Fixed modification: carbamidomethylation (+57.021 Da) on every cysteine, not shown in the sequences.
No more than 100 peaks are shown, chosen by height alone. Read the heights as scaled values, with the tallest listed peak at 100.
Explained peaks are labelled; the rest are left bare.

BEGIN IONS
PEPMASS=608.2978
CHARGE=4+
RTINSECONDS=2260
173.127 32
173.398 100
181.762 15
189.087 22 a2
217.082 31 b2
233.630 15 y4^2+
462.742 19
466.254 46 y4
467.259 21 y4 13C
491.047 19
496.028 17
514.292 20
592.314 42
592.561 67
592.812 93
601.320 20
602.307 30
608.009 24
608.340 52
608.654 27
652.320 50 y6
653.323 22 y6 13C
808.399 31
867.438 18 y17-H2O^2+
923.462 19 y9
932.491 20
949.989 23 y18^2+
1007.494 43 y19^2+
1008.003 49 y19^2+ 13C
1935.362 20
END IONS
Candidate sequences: {"SESIDFGSVTHFTVGTLGEPGHR": "90%"}
Mods: none | Chemical formula: C106H160N30O36 | Monoisotopic mass: 2429.1612 Da | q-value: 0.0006 | Measured neutral mass: 2429.162 Da | Order not fixed by the main ion series: S1-E2, S3-I4, F6-V14, G15-L17, G18-E19, P20-R23

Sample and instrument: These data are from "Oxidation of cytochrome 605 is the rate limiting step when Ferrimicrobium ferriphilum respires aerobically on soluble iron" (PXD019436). Taxonomy: Ferrimicrobium acidiphilum DSM 19497. Sample details: run type: fraction series; strain: DSM 19497; material: cells; fraction: basic reverse phase fraction 03. The proteins underwent trypsin digestion. Acquisition: HCD on Orbitrap Fusion.